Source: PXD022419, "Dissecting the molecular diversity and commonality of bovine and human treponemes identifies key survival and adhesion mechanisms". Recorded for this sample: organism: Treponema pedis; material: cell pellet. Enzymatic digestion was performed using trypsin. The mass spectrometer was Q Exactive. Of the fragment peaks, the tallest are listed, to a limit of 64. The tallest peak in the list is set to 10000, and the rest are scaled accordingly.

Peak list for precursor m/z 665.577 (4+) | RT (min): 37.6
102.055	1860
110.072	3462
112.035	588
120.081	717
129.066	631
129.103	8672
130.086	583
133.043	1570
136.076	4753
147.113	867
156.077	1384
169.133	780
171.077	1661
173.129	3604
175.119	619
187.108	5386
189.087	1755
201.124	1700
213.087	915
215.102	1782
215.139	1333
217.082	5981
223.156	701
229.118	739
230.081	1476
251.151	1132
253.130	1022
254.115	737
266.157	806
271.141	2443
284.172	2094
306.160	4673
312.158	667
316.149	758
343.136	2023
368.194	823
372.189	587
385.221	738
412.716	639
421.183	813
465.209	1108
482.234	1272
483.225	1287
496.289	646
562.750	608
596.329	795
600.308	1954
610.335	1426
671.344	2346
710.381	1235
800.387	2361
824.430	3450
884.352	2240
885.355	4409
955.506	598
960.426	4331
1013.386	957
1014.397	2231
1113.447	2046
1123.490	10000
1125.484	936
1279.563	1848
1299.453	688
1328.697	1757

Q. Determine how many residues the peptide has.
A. Length: 24 residues.

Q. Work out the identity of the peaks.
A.
* 147.113 = y_1+ +K
* 284.172 = y_2+ +H
* 385.221 = y_3+ +T
* 600.308 = y_5+ +NT
* 671.344 = y_6+ +A
* 800.387 = y_7+ +E
* 960.426 = y_8+ +C(cam)
* 1123.490 = y_9+ +Y
* 1279.563 = y_11+ +GV
* 465.209 = y_12+++ +N
* 215.102 = b_2+ +DV
* 596.329 = b_6+
* 710.381 = b_7+ +N
* 824.430 = b_8+ +N
* 412.716 = b_8++
* 129.103 = y_1-H2O+
* 130.086 = y_1-NH3+
* 368.194 = y_3-NH3+
* 187.108 = a_2+
* 173.129 = internal TV-CO
* 201.124 = internal TV
* 271.141 = internal VGN
* 372.189 = internal TVNG
* 482.234 = internal PVGNN
* 102.055 = immonium E
* 110.072 = immonium H
* 133.043 = immonium C(cam)
* 136.076 = immonium Y

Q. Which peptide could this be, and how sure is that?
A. {"DVKPVGNNLETVNGVYC(cam)EANTTHK": "confident, 99%"}

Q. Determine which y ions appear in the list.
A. y1, y2, y3, y5, y6, y7, y8, y9, y11 and y12.

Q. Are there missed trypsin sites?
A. No site was missed.